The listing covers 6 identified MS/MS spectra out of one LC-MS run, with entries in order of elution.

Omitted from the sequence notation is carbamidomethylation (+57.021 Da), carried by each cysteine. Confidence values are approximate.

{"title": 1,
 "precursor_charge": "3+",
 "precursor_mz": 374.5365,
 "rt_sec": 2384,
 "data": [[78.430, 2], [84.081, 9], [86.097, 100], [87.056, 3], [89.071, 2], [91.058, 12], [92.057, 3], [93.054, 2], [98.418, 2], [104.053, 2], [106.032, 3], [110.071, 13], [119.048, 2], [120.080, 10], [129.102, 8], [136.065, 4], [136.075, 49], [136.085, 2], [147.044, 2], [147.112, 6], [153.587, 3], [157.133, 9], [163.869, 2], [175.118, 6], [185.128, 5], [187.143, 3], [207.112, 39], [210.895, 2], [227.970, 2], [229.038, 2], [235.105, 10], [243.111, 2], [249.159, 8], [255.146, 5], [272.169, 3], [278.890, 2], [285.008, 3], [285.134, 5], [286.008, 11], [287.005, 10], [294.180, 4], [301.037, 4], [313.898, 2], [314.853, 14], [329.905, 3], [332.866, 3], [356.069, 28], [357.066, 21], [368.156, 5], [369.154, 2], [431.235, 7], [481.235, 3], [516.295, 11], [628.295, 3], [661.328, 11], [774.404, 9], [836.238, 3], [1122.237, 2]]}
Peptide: IAYLTEHFK
Estimated probability: 99%
Theoretical neutral mass: 1120.5917 Da | Bonds covered: 6 of 8 | Protein's organism: Nitrospira moscoviensis
Marked peaks: 84.081 = imm(K-NH3) | 86.097 = imm(L/I) | 110.071 = imm(H) | 120.080 = imm(F) | 129.102 = y1-H2O | 136.075 = imm(Y) | 147.112 = y1 | 157.133 = a2 | 185.128 = b2 | 207.112 = internal AY-CO | 235.105 = internal AY | 285.134 = internal HF | 294.180 = y2 | 368.156 = internal TEH | 431.235 = y3 | 481.235 = internal LTEH | 661.328 = y5 | 774.404 = y6

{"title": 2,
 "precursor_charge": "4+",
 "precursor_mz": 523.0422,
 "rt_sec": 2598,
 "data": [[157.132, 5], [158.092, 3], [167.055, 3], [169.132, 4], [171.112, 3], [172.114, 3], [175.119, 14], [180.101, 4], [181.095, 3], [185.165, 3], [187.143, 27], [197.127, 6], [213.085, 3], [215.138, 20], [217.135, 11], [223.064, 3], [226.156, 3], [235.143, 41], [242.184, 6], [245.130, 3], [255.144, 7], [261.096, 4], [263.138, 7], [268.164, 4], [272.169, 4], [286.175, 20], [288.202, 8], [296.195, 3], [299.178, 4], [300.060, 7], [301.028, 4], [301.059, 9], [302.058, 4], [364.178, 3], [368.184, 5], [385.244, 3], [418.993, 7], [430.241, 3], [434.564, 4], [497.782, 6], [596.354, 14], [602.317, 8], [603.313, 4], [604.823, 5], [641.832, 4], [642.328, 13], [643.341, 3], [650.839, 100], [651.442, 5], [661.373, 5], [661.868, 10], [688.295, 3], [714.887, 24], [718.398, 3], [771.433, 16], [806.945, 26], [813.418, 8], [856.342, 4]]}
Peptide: YVTLALKPAYRPSAQASPR
Estimated probability: 99%
Theoretical neutral mass: 2088.1480 Da | Bonds covered: 10 of 18 | Protein's organism: Nitrospira moscoviensis
Marked peaks: 158.092 = y1-NH3 | 175.119 = y1 | 187.143 = internal TL-CO | 197.127 = internal TL-H2O | 215.138 = internal TL | 226.156 = internal KP | 235.143 = a2 | 242.184 = internal LK | 245.130 = b2-H2O | 255.144 = y2-NH3 | 263.138 = b2 | 268.164 = internal TLA-H2O | 272.169 = y2 | 286.175 = internal TLA | 385.244 = internal VTLA | 430.241 = y4 | 602.317 = y11++ | 641.832 = y12-H2O++ | 642.328 = y12-NH3++ | 650.839 = y12++ | 714.887 = y13++ | 771.433 = y14++ | 806.945 = y15++ | 813.418 = y8

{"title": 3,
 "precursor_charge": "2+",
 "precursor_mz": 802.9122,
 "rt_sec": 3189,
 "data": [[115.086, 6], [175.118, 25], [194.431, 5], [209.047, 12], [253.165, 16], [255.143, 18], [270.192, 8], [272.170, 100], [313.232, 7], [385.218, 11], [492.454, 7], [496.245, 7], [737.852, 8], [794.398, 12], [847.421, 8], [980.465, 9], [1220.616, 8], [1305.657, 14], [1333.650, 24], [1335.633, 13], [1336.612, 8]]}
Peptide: LRDAGLTAFCVEPR
Estimated probability: 90%
Theoretical neutral mass: 1603.8141 Da | Bonds covered: 4 of 13 | Protein's organism: Nitrospira moscoviensis
Marked peaks: 175.118 = y1 | 253.165 = b2-NH3 | 255.143 = y2-NH3 | 270.192 = b2 | 272.170 = y2 | 385.218 = b3 | 496.245 = b5-NH3 | 737.852 = y13-NH3++ | 794.398 = precursor-NH3++ | 1220.616 = y11 | 1305.657 = a12 | 1333.650 = b12 | 1335.633 = y12

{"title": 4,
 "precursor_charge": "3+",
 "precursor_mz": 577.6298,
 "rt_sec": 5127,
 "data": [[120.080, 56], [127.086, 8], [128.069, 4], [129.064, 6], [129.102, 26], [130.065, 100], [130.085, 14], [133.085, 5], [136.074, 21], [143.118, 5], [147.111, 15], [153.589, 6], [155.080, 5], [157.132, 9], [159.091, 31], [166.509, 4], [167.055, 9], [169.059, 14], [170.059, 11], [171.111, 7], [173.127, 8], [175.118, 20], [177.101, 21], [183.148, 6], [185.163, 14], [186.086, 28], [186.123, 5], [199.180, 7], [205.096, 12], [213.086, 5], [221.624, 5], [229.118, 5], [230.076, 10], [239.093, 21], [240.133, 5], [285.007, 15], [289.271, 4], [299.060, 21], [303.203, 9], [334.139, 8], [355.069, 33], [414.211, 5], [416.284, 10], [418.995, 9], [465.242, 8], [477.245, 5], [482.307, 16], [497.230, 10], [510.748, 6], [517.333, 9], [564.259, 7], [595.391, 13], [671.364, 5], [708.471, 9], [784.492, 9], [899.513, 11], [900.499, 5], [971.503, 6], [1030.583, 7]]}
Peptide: GQETVWMDGPLTLGVK
Estimated probability: 90%
Theoretical neutral mass: 1729.8709 Da | Bonds covered: 7 of 15 | Protein's organism: Nitrospira moscoviensis
Marked peaks: 129.102 = y1-H2O | 130.085 = y1-NH3 | 147.111 = y1 | 159.091 = imm(W) | 169.059 = b2-NH3 | 186.086 = b2 | 303.203 = y3 | 416.284 = y4 | 497.230 = b5-H2O | 517.333 = y5 | 784.492 = y8 | 899.513 = y9

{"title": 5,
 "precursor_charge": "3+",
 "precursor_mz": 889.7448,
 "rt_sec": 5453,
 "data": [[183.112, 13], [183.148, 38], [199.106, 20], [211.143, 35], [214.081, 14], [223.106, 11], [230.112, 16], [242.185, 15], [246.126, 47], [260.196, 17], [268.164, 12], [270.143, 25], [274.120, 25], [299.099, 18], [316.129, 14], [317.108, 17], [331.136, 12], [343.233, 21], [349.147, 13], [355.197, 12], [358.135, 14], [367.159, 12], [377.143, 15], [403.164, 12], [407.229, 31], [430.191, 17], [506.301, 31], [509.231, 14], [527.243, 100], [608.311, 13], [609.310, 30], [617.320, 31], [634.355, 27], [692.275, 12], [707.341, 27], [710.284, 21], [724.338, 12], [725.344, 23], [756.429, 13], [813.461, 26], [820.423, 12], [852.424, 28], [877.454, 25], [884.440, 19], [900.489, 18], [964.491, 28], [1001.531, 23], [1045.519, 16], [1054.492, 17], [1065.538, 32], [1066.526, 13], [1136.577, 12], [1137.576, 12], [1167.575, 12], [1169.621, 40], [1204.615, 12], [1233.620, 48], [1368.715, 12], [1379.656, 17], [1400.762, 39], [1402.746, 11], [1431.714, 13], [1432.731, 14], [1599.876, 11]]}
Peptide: GSSYWEPLGSGDPTPATSGWQVM[Oxidation]IK
Estimated probability: 99%
Theoretical neutral mass: 2666.2323 Da | Bonds covered: 12 of 24 | Protein's organism: Nitrospira moscoviensis
Marked peaks: 214.081 = b3-H2O | 242.185 = y2-H2O | 260.196 = y2 | 268.164 = internal PLG | 270.143 = internal TPA | 317.108 = internal GSGD | 331.136 = internal SGW | 343.233 = y3-CH4SO | 355.197 = internal PLGS | 377.143 = b4-H2O | 407.229 = y3 | 506.301 = y4 | 527.243 = internal PLGSGD | 608.311 = y11-H2O++ | 617.320 = y11++ | 634.355 = y5 | 692.275 = b6-H2O | 710.284 = b6 | 813.461 = y7-CH4SO | 820.423 = y6 | 877.454 = y7 | 900.489 = y8-CH4SO | 964.491 = y8 | 1001.531 = y9-CH4SO | 1065.538 = y9 | 1136.577 = y10 | 1137.576 = y10 M+1 | 1169.621 = y11-CH4SO | 1233.620 = y11 | 1431.714 = y13

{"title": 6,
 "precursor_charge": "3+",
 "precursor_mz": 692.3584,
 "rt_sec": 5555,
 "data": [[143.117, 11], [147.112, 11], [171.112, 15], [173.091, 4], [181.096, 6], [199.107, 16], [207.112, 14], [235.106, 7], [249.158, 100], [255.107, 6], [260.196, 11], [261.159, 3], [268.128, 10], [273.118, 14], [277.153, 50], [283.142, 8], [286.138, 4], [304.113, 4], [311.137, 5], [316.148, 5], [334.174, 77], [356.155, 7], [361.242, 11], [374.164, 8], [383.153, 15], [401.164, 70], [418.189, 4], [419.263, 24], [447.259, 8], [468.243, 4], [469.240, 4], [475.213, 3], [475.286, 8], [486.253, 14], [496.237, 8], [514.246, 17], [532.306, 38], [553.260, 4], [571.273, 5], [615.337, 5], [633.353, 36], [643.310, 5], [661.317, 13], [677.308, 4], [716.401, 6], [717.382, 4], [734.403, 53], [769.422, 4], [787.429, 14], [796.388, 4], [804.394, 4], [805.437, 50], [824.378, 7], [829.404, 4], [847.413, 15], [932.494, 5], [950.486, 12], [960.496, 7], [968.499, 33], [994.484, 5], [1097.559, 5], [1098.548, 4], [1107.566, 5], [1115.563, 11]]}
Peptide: YIGIPTSDLFYATTGNTLK
Estimated probability: 99%
Theoretical neutral mass: 2074.0623 Da | Bonds covered: 14 of 18 | Protein's organism: Nitrospira moscoviensis
Marked peaks: 143.117 = internal IG-CO | 147.112 = y1 | 171.112 = internal IG | 173.091 = internal AT | 181.096 = internal PT-H2O | 199.107 = internal PT | 207.112 = internal YA-CO | 235.106 = internal YA | 249.158 = a2 | 255.107 = internal TGN-H2O | 260.196 = y2 | 261.159 = internal LF | 268.128 = internal PTS-H2O | 273.118 = internal TGN | 277.153 = b2 | 283.142 = internal FY-CO | 286.138 = internal PTS | 304.113 = internal TSD | 311.137 = internal FY | 316.148 = internal SDL | 334.174 = b3 | 361.242 = y3 | 374.164 = internal TTGN | 401.164 = internal PTSD | 419.263 = a4 | 447.259 = b4 | 475.286 = y4 | 514.246 = internal PTSDL | 532.306 = y5 | 615.337 = y6-H2O | 633.353 = y6 | 661.317 = internal PTSDLF | 734.403 = y7 | 787.429 = y8-H2O | 805.437 = y8 | 829.404 = b8-H2O | 847.413 = b8 | 950.486 = y9-H2O | 960.496 = b9 | 968.499 = y9 | 1097.559 = y10-H2O | 1098.548 = y10-NH3 | 1107.566 = b10 | 1115.563 = y10

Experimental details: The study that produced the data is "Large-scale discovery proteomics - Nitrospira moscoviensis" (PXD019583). In terms of species, the sample is from Nitrospira moscoviensis. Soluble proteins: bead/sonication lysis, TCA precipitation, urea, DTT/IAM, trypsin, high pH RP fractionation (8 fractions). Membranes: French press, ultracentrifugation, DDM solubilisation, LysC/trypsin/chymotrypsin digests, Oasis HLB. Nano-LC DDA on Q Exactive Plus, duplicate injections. Proteolytic enzyme: trypsin.